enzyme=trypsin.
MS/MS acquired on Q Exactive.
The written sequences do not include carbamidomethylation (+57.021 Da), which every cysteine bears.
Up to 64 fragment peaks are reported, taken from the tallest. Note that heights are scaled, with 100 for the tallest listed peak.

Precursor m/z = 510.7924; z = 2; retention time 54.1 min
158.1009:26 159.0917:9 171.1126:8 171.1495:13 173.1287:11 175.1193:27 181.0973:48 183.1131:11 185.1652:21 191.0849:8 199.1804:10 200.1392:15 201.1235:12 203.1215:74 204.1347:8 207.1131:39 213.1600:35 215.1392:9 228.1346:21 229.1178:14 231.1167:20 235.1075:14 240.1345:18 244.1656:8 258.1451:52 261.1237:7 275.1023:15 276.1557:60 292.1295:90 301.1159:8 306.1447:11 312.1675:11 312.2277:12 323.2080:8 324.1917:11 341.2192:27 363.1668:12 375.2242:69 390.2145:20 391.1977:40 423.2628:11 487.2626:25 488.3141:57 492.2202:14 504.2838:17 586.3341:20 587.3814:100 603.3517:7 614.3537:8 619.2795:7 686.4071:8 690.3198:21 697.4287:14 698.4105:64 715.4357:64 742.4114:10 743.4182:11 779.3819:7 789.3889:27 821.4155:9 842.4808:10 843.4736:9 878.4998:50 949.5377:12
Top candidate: AAYQVLVEK
Conf.: 99%
Other possibilities: none found
Elemental formula: C47H77N11O14
Theoretical neutral mass: 1019.5651 Da
Intensity explained: 40%
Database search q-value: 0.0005
Observed mass: 1019.570 Da
Order not shown by the fragments: V5-L6, E8-K9
Interpreted peaks: {"258.1451": "y2-18", "276.1557": "y2", "306.1447": "b3", "312.2277": "internal VLV", "341.2192": "internal QVL", "363.1668": "internal AYQ", "375.2242": "y3", "391.1977": "internal YQV", "504.2838": "internal YQVL", "587.3814": "y5", "697.4287": "y6-18", "698.4105": "y6-17", "715.4357": "y6", "878.4998": "y7", "949.5377": "y8"}